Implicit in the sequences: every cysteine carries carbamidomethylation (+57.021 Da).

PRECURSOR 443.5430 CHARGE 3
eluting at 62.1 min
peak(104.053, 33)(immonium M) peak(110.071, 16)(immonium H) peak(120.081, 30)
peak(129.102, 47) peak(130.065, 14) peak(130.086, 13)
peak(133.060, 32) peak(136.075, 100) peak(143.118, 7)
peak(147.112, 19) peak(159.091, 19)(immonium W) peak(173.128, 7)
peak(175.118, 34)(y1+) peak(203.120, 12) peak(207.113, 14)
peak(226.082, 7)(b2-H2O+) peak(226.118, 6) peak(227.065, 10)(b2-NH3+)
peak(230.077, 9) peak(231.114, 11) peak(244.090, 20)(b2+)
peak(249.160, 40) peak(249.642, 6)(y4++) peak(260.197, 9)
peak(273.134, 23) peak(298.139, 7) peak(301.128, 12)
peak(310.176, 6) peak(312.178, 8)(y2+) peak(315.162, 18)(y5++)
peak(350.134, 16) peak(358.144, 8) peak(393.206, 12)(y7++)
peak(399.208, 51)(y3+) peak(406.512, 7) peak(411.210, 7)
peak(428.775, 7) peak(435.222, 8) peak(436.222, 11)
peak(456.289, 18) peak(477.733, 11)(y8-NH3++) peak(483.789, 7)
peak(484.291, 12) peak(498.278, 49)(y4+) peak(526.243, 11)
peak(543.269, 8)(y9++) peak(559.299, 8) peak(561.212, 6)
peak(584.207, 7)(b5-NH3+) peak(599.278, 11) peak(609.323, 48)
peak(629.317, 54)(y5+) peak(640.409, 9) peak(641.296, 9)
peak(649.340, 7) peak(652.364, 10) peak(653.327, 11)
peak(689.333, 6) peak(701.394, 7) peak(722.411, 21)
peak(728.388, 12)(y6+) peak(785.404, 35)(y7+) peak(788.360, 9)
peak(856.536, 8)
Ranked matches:
* ENNWGVMVSHR (0.99)
Molecular formula: C56H85N19O17S | Calculated monoisotopic mass: 1327.6092 Da | Order taken from the database: E1-N2, N3-W4

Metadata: Proteins were cut into peptides with trypsin. The instrument in this experiment was Q Exactive HF; ions were fragmented by HCD.